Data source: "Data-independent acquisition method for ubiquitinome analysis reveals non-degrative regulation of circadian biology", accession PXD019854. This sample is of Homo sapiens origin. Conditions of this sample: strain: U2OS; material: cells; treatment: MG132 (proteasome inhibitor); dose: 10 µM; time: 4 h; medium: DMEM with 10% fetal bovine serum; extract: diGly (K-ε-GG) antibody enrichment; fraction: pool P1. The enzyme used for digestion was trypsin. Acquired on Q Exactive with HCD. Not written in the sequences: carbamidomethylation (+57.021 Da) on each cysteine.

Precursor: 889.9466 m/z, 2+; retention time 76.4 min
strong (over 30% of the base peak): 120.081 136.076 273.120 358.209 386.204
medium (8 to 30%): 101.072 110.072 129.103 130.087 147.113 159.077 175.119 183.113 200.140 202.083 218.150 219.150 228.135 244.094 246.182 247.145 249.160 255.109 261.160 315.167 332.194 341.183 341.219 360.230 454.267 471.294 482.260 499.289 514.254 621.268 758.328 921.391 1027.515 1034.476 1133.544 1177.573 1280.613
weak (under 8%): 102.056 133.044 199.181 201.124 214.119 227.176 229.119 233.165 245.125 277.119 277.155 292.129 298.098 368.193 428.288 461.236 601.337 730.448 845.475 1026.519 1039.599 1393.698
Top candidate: ASNLIFVLYHCENAK
ID confidence: 99%
Calculated monoisotopic mass: 1777.8821 Da; Backbone bonds with an ion: 13 of 14; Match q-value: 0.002; Measured neutral mass: 1777.879 Da; Peptide ends: one end was not made by the enzyme
Interpreted peaks: b_3 (273.120); b_4 (386.204); a_4 (358.209); F immonium (120.081); Y immonium (136.076); y_6 (758.328); y_10 (1280.613); int(FV-CO) (219.150); y_1 (147.113); H immonium (110.072); y_5 (621.268); y_7 (921.391); y_8 (1034.476); y_3-NH3 (315.167); y_2-H2O (200.140); y_1-H2O (129.103); b_3-H2O (255.109); int(FV) (247.145); y_9 (1133.544); int(NL) (228.135); int(IF) (261.160); y_1-NH3 (130.087); b_5 (499.289); int(SN) (202.083); int(LY-CO) (249.160); int(NLI) (341.219); a_5 (471.294); int(EN) (244.094); y_2 (218.150); y_3 (332.194); b_2 (159.077); int(IFV) (360.230); b_5-NH3 (482.260); y_11 (1393.698); int(LY) (277.155); a_3 (245.125); int(IF-CO) (233.165); b_4-H2O (368.193); C(cam) immonium (133.044); int(LI-CO) (199.181); y_2-NH3 (201.124); int(HC) (298.098); int(LI) (227.176); E immonium (102.056); y_4 (461.236)